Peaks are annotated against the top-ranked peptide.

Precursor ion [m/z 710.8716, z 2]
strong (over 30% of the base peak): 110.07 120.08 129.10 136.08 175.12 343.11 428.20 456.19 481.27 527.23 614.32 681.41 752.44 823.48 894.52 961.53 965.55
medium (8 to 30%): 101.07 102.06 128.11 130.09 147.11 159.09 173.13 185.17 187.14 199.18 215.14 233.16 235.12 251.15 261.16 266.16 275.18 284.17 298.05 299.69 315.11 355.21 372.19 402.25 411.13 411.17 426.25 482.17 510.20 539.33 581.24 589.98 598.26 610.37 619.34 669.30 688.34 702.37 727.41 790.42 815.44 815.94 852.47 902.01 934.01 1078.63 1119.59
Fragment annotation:
y1+ +K	147.11
y2+ +H	284.17
y3+ +A	355.21
y4+ +A	426.25
y5+ +L	539.33
y6+ +A	610.37
y7+ +A	681.41
y8+ +A	752.44
y9+ +A	823.48
y10+ +A	894.52
y11+ +A	965.55
y12+ +L	1078.63
b2+ +C[Nethylmaleimide]N	343.11
b3+ +L	456.19
b4+ +A	527.23
b5+ +A	598.26
b6+ +A	669.30
y1-H2O+	129.10
y1-NH3+	130.09
y2-H2O+	266.16
b4-NH3+	510.20
b5-NH3+	581.24
a2+	315.11
a3+	428.20
Imm-H	110.07
Candidates:
#1 C[Nethylmaleimide]NLAAAAAALAAHK | almost certain
PTMs: N-ethylmaleimide on C1 | Chemical formula: C61H101N19O18S | Theoretical neutral mass: 1419.7293 Da | Error: -0.4 ppm | Intensity explained: 57% | Bond coverage: 12 of 13 | Source protein: Aldehyde oxidase 1 (AOX1, Q9VF53) | Protein positions: 787-800 | Species: Drosophila melanogaster | Observed mass: 1419.729 Da | Stretches of unproven order: C1-N2

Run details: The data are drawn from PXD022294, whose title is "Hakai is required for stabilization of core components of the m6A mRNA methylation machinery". Sample origin: Drosophila melanogaster. Conditions of this sample: strain: S2R+; material: cells; genotype: control knockdown (lacZ dsRNA). Digestion protease: trypsin. Which instrument and fragmentation? Q Exactive Plus and HCD.